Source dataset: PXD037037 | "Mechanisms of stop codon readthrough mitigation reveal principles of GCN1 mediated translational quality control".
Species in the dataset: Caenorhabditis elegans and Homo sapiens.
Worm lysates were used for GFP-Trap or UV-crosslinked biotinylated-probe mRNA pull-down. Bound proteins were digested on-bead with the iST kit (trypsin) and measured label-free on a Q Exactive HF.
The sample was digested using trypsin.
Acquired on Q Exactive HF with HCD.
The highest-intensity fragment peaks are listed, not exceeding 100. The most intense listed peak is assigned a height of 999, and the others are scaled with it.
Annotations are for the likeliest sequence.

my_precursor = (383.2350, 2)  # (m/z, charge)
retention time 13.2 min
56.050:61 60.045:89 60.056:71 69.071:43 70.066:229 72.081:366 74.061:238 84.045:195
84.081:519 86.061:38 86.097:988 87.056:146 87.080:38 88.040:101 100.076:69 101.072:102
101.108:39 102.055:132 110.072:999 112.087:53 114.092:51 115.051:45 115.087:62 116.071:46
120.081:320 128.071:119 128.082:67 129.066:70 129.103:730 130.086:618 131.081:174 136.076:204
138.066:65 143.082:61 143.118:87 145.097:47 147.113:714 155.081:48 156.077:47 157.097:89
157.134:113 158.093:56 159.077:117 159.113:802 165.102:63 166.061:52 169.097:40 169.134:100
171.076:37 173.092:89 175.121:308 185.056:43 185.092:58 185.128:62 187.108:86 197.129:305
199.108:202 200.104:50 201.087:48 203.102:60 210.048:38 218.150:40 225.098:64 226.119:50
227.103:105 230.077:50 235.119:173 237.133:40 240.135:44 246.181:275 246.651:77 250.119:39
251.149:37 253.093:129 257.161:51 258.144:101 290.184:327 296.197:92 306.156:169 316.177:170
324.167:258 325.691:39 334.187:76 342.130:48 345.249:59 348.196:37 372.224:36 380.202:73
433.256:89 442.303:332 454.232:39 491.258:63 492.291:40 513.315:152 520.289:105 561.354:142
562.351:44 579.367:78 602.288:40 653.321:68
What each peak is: 147.113 y1 +K; 246.181 y2 +V; 345.249 y3 +V; 442.303 y4 +P; 579.367 y5 +H; 290.184 y5++; 187.108 b2 +SV; 324.167 b3 +H; 520.289 b5 +PV; 129.103 y1-H2O; 130.086 y1-NH3; 169.097 b2-H2O; 306.156 b3-H2O; 60.045 a1; 159.113 a2; 492.291 a5; 296.197 internal PVV; 334.187 internal VHP; 433.256 internal VHPV; 70.066 immonium P; 72.081 immonium V; 84.081 immonium K-NH3; 101.108 immonium K; 110.072 immonium H
Peptide call: SVHPVVK
Estimated probability: 95%
Mods: none | Molecular formula: C35H60N10O9 | Calculated monoisotopic mass: 764.4545 Da | Matched intensity: 48% | Bond coverage: 5 of 6 | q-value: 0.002 | Taxon: Caenorhabditis elegans | Neutral mass: 764.455 Da | Cleavage: one end was not made by the enzyme